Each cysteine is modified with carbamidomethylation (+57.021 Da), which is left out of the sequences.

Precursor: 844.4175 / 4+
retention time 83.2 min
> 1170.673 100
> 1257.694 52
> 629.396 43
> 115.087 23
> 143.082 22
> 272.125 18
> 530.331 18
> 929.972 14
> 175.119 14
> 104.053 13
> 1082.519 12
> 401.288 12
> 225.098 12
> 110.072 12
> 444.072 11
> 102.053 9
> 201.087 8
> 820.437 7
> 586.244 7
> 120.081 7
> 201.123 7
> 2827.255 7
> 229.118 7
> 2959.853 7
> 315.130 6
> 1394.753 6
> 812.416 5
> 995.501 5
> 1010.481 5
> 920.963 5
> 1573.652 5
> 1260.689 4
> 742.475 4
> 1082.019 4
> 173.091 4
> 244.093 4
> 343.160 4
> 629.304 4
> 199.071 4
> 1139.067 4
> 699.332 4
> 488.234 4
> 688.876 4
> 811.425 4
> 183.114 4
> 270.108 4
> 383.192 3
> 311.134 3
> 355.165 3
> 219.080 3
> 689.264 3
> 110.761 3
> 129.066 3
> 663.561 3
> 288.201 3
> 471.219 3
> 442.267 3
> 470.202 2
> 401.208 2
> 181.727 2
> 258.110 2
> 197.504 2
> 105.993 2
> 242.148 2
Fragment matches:
- 175.12: y1 +R
- 288.20: y2 +L
- 401.29: y3 +I
- 530.33: y4 +E
- 629.40: y5 +V
- 742.48: y6 +I
- 1170.67: y10
- 1257.69: y11 +S
- 1394.75: y12 +H
- 820.44: y15^2 +GTS
- 1082.02: y20^2
- 143.08: b2 +AA
- 272.13: b3 +E
- 343.16: b4 +A
- 471.22: b6 +GA
- 586.24: b7 +D
- 699.33: b8 +I
- 812.42: b9 +L
- 688.88: y12-H2O^2
- 811.43: y15-H2O^2
- 920.96: y17-NH3^2
- 1010.48: b11-H2O
- 115.09: a2
- 129.07: internal AG
- 173.09: internal TA
- 183.11: internal IS-H2O
- 201.09: internal AE
- 201.12: internal IS
- 219.08: internal SM
- 225.10: internal SH
- 229.12: internal DI
- 244.09: internal GAD
- 258.11: internal EAG
- 315.13: internal AGAD
- 102.05: immonium E
- 104.05: immonium M
- 110.07: immonium H
Assignment: AAEAGADILDTAISSMSMGTSHSPTETIVEILR (almost certain, 99%)
Mods: none
Calculated mass: 3373.6381 Da
Stretches of unproven order: G5-A6, D10-I13, S14-M18, G19-S21, P24-T27

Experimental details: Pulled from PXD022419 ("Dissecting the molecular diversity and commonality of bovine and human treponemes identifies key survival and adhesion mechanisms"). Conditions of this sample: material: cell pellet. The sample was digested using trypsin. Note that the instrument was Q Exactive.